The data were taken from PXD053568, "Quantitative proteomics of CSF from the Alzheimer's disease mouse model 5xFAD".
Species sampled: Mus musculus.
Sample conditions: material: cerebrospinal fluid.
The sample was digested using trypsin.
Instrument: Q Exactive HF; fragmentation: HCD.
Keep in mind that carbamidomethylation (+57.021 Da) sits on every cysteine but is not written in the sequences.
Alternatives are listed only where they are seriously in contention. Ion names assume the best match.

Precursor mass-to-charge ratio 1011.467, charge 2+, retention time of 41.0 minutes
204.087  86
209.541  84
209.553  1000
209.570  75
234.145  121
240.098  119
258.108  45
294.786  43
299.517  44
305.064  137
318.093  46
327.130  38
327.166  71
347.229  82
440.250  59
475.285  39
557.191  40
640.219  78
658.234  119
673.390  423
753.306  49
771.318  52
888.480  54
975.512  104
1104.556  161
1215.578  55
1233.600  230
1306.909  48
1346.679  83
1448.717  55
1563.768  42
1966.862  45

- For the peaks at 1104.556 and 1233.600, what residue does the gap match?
  Gap: 129.044 | Match: glutamate (E) | Residue mass: 129.043

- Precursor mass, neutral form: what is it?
  M = (m/z − 1.00728) × 2 = 2020.919 Da.

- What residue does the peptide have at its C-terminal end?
  Lysine, symbol K.

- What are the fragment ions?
  673.39 -> y6, 1233.60 -> y11, 1104.56 -> y10, 234.15 -> y2, 240.10 -> b2-18, 658.23 -> b6-18, 975.51 -> y9, 1346.68 -> y12, 347.23 -> y3, 327.17 -> int QPT, 440.25 -> int PTQI, 1215.58 -> y11-18, 888.48 -> y8, 771.32 -> b7-18, 318.09 -> int SDD, 258.11 -> b2, 557.19 -> b5-18, 475.29 -> y4, 327.13 -> b3-18

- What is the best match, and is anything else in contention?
  1) EQSDDTLEESSQPTQISK | secure, 99%

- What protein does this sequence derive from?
  SPARC-like protein 1 (Sparcl1, P70663), residues 238 to 255.

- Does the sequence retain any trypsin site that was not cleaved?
  None present.